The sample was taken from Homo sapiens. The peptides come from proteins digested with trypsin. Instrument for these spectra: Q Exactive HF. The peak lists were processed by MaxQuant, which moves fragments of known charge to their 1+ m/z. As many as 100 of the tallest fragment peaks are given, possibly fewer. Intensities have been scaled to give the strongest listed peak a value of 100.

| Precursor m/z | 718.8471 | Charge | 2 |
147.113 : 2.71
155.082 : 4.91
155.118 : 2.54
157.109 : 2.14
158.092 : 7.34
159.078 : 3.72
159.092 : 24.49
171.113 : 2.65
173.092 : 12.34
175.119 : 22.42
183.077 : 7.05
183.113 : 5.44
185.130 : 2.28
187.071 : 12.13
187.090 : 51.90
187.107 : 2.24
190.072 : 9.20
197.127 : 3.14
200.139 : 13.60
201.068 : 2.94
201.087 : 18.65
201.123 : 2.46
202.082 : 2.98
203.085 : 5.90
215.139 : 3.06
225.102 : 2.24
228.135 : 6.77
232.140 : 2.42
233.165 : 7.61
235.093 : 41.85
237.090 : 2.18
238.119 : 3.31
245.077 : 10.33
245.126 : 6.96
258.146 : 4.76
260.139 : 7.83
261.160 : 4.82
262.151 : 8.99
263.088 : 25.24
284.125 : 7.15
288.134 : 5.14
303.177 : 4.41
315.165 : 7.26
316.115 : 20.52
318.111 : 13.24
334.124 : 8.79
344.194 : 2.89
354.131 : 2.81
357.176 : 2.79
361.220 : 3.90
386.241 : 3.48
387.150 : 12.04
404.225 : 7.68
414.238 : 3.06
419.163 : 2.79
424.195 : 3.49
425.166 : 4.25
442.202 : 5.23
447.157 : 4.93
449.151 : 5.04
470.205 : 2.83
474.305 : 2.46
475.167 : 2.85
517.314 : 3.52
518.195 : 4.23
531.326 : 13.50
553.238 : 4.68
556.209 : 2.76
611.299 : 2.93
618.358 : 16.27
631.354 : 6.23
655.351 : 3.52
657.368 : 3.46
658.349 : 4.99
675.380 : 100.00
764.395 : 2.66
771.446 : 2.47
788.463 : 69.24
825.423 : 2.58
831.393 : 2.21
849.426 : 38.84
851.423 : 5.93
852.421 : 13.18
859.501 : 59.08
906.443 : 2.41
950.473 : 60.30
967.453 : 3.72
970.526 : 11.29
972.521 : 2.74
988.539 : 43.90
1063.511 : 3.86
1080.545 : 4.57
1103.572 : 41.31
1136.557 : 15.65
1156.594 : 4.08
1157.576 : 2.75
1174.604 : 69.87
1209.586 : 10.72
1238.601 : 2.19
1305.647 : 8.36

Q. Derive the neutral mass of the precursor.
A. 1435.680 Da = 2 × (m/z − 1.00728).

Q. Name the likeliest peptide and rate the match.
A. MMADEALGSGLVSR
Posterior probability: 99%

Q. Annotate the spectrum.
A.
175.119,y1 +R
262.151,y2 +S
361.220,y3 +V
474.305,y4 +L
531.326,y5 +G
618.358,y6 +S
675.380,y7 +G
788.463,y8 +L
859.501,y9 +A
988.539,y10 +E
1103.572,y11 +D
1174.604,y12 +A
1305.647,y13 +M
263.088,b2 +MM
334.124,b3 +A
449.151,b4 +D
157.109,y1-H2O
158.092,y1-NH3
245.126,y2-NH3
344.194,y3-NH3
657.368,y7-H2O
658.349,y7-NH3
970.526,y10-H2O
1156.594,y12-H2O
1157.576,y12-NH3
245.077,b2-H2O
316.115,b3-H2O
235.093,a2
159.078,internal-AD-CO
171.113,internal-LG
173.092,internal-EA-CO
183.077,internal-EA-H2O
185.130,internal-AL
187.071,internal-AD
187.107,internal-VS
201.087,internal-EA
202.082,internal-GSG
203.085,internal-MA
258.146,internal-LGS
315.165,internal-LGSG
318.111,internal-MAD
387.150,internal-ADEA
447.157,internal-MADE

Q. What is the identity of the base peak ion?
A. At m/z 675.380 the ion is y7, which denotes the last 7 residues (GSGLVSR), charge 1+.

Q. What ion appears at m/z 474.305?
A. The m/z 474.305 peak is y4, meaning the last 4 residues (LVSR), charge 1+.